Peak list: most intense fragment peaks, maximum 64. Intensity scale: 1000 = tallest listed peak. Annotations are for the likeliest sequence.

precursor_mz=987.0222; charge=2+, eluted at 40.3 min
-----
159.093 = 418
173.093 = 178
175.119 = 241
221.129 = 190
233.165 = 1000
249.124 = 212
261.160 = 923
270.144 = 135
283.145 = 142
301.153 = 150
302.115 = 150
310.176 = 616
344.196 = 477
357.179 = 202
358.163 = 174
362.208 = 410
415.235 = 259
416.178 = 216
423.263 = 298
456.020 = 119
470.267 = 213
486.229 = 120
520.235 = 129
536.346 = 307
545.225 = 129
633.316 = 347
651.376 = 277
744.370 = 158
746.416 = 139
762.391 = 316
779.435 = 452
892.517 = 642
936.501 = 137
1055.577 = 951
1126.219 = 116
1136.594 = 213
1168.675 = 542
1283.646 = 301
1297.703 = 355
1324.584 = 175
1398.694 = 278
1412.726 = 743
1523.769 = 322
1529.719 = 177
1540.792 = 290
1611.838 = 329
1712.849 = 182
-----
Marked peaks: 310.176 y_2 +YK | 423.263 y_3 +I | 536.346 y_4 +I | 651.376 y_5 +D | 779.435 y_6 +Q | 892.517 y_7 +I | 1055.577 y_8 +Y | 1168.675 y_9 +L | 1297.703 y_10 +E | 1412.726 y_11 +D | 1540.792 y_12 +Q | 1611.838 y_13 +A | 1712.849 y_14 +T | 261.160 b_2 +IF | 362.208 b_3 +T | 762.391 y_6-NH3 | 1523.769 y_12-NH3 | 344.196 b_3-H2O | 415.235 b_4-H2O | 233.165 a_2 | 173.093 int. TA | 221.129 int. FT-CO | 249.124 int. FT | 301.153 int. TAQ | 357.179 int. IQD | 358.163 int. DEL | 416.178 int. TAQD
Sequences that fit:
- IFTAQDELYIQDIIYK | 99%
PTMs: none; Monoisotopic mass: 1972.0193 Da; Precursor error: +5.3 ppm; Share of listed intensity explained: 74%; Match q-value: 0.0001; Order taken from the database: I1-F2, Y15-K16

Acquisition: Sample conditions: organism: Plasmodium falciparum; strain: NF54; extract: streptavidin pull-down of biotinylated proteins; method: nanoLC-MS/MS Orbitrap Exploris 480 DDA positive mode. Cleaved with trypsin. Which fragmentation method? HCD.